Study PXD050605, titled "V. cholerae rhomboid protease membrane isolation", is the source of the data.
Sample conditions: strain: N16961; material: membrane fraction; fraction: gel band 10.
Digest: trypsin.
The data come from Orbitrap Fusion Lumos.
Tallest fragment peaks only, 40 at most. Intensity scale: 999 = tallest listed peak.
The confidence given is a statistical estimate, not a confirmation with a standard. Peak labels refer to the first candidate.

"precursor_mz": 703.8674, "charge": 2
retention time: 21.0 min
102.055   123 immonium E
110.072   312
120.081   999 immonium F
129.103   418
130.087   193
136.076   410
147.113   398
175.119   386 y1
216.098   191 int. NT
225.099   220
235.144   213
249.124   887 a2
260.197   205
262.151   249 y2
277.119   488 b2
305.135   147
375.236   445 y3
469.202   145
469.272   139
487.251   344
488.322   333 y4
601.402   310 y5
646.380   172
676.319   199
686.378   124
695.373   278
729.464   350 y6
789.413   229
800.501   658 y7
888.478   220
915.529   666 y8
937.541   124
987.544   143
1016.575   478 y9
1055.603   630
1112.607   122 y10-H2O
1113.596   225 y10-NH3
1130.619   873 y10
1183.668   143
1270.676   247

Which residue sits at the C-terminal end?
Arginine [R].

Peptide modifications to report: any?
No, none.

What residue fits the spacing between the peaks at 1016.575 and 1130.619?
The match is asparagine (N): gap 114.044, residue mass 114.043.

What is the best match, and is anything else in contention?
FENTDAQLILSR (prob. 0.99)

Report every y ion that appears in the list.
y1, y2, y3, y4, y5, y6, y7, y8, y9 and y10.

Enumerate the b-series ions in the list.
b2.

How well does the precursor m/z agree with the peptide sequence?
The error is +0.1 ppm, given a calculated m/z of 703.8673.

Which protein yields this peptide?
Bifunctional protein HldE (hldE, A5F5J2), residues 125 to 136.